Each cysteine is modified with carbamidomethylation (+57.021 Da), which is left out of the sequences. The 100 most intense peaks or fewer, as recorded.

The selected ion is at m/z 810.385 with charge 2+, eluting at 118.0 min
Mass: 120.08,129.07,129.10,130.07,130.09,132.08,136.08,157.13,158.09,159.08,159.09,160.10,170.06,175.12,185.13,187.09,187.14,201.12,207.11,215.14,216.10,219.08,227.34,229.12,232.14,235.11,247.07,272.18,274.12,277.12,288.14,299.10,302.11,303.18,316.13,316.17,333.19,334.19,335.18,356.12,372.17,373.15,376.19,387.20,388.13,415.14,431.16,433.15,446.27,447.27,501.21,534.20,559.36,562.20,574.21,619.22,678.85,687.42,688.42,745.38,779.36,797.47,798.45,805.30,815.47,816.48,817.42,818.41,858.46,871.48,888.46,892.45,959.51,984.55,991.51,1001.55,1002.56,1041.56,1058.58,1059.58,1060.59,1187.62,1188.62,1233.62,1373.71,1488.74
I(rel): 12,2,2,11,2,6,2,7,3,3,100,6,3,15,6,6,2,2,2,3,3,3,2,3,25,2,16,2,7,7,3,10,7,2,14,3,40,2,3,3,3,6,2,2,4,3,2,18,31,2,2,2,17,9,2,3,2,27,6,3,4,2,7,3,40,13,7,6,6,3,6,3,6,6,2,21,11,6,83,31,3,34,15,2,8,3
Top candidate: MDWEGWQQLLTGR [99%]
Modified residues: none | Molecular formula: C72H106N20O21S | Calculated monoisotopic mass: 1618.7562 Da | Matched intensity: 78% | Bond coverage: 11 of 12 | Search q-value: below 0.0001 | Source protein: cysteine-S-conjugate beta-lyase (Pden_0648, A1AZR6) | Protein positions: 152-164 | Precursor neutral mass: 1618.755 Da
Peak labels:
mz,ion
158.09,y1-NH3
159.09,Imm-W
160.10,Imm-W isotope
175.12,y1
187.14,int. LT-CO
215.14,int. LT
219.08,a2
232.14,y2
247.07,b2
274.12,int. DW-CO
288.14,int. WE-CO
302.11,int. DW
316.13,int. WE
316.17,y3-NH3
333.19,y3
334.19,y3 isotope
372.17,int. GWQ
373.15,int. WEG
415.14,b3-H2O
431.16,int. DWE
433.15,b3
446.27,y4
447.27,y4 isotope
501.21,int. EGWQ
534.20,a4
559.36,y5
562.20,b4
619.22,b5
687.42,y6
688.42,y6 isotope
797.47,y7-H2O
798.45,y7-NH3
805.30,b6
815.47,y7
816.48,y7 isotope
1001.55,y8
1002.56,y8 isotope
1058.58,y9
1059.58,y9 isotope
1060.59,y9 2nd isotope
1187.62,y10
1188.62,y10 isotope
1373.71,y11

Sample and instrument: Species sampled: Paracoccus denitrificans PD1222. Sample conditions: strain: PD1222; material: cells; time: mid-exponential phase; extract: SDS lysate, tryptic peptides (SP3). Enzyme used for proteolysis: trypsin. The instrument in this experiment was Q Exactive.